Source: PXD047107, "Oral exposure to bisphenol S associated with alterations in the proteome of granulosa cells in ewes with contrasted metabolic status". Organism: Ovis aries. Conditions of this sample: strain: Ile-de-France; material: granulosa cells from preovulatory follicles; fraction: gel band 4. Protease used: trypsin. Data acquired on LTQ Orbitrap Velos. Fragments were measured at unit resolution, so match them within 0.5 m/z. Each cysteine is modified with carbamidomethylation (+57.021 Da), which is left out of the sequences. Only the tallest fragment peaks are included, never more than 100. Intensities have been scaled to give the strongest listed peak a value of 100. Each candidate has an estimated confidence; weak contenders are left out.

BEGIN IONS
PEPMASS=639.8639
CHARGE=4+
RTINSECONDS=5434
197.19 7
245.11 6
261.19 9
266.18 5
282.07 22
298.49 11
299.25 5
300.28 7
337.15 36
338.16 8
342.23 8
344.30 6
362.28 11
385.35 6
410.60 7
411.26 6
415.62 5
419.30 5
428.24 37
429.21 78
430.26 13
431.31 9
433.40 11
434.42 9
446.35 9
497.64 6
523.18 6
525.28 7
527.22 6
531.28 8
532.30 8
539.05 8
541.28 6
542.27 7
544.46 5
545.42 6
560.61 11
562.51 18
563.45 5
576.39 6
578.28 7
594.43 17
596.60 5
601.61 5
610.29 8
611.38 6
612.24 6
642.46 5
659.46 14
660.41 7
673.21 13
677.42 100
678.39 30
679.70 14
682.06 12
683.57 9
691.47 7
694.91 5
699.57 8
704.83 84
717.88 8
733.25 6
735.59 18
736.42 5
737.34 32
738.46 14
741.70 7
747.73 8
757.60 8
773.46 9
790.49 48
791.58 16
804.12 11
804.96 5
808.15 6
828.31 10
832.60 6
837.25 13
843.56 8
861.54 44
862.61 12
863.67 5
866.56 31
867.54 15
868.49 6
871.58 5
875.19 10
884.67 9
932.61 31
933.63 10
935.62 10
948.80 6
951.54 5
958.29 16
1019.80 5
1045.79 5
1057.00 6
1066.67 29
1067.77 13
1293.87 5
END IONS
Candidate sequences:
1) QGLM[Oxidation]PVLESLKVSILAAIDEASKK: confident
Molecular formula: C113H198N28O36S; Cleavages seen: 13 of 23; Protein: Apolipoprotein A1 (APOA1, A0AC11CS51); Residues: 223-246; Protein's organism: Ovis aries; Order taken from the database: Q1-M4, P5-V6, L7-E8, S9-L10, V12-I14, S22-K24
Peak assignments: 344.30 = y3-H2O | 362.28 = y3 | 428.24 = b4-H2O | 429.21 = b4-NH3 | 430.26 = b4-NH3 isotope | 433.40 = y4 | 446.35 = b4 | 525.28 = b5-H2O | 544.46 = y5-H2O | 562.51 = y5 | 563.45 = y5 isotope | 642.46 = b6 | 659.46 = y6-H2O | 673.21 = y13++ | 677.42 = y6 | 678.39 = y6 isotope | 704.83 = y20+++ | 737.34 = y14++ | 773.46 = y7-NH3 | 790.49 = y7 | 791.58 = y7 isotope | 837.25 = y16++ | 843.56 = y8-H2O | 861.54 = y8 | 862.61 = y8 isotope | 866.56 = b8-H2O | 867.54 = b8-H2O isotope | 875.19 = b17-H2O++ | 932.61 = y9 | 933.63 = y9 isotope | 958.29 = y18++ | 1045.79 = y10 | 1066.67 = b10-H2O | 1067.77 = b10-H2O isotope